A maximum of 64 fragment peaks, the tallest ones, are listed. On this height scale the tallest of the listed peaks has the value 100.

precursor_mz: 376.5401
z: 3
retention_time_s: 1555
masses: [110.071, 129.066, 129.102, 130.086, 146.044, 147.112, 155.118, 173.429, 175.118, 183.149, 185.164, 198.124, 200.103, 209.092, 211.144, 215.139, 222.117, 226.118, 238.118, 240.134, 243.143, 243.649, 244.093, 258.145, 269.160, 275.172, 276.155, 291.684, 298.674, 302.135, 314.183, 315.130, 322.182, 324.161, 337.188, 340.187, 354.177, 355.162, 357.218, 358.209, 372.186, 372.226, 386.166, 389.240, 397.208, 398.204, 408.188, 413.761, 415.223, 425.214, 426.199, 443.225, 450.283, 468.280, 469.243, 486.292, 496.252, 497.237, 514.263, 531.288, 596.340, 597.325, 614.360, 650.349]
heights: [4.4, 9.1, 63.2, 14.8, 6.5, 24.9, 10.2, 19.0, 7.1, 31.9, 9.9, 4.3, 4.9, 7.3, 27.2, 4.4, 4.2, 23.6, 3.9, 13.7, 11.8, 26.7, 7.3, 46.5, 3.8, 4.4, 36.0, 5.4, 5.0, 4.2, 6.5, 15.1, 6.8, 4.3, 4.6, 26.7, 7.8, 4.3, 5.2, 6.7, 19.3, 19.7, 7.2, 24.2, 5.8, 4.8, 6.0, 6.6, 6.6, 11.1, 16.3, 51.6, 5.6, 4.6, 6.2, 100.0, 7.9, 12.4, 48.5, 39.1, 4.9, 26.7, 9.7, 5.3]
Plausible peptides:
- KNEAAQPLEK - 99%
Modifications: none
Mass error: +0.2 ppm
Share of listed intensity explained: 73%
Bonds covered: 8 of 9
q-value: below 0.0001
From protein: Ketol-acid reductoisomerase (NADP(+)) (ilvC, A0A3E2VDQ2)
Stretches of unproven order: K1-N2
Assigned peaks:
m/z 486.292: y4
m/z 129.102: y1-H2O
m/z 443.225: b4
m/z 514.263: b5
m/z 258.145: y2-H2O
m/z 276.155: y2
m/z 183.149: internal PL-CO
m/z 211.144: internal PL
m/z 340.187: internal PLE
m/z 597.325: y5-NH3
m/z 243.649: y4^2
m/z 147.112: y1
m/z 389.240: y3
m/z 226.118: b2-NH3
m/z 372.186: b3
m/z 426.199: b4-NH3
m/z 315.130: internal NEA
m/z 130.086: y1-NH3
m/z 497.237: b5-NH3
m/z 243.143: b2
m/z 425.214: b4-H2O
m/z 496.252: b5-H2O
m/z 354.177: b3-H2O
m/z 244.093: internal NE
m/z 386.166: internal NEAA
m/z 298.674: y5-H2O^2
m/z 200.103: internal AQ
m/z 596.340: y5-H2O
m/z 468.280: y4-H2O
m/z 355.162: b3-NH3
m/z 222.117: b4^2

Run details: Conditions of this sample: material: cell lysate; treatment: vehicle (DMSO); time: 4 h. The peptides result from digestion with trypsin. The instrument in this experiment was Orbitrap Fusion.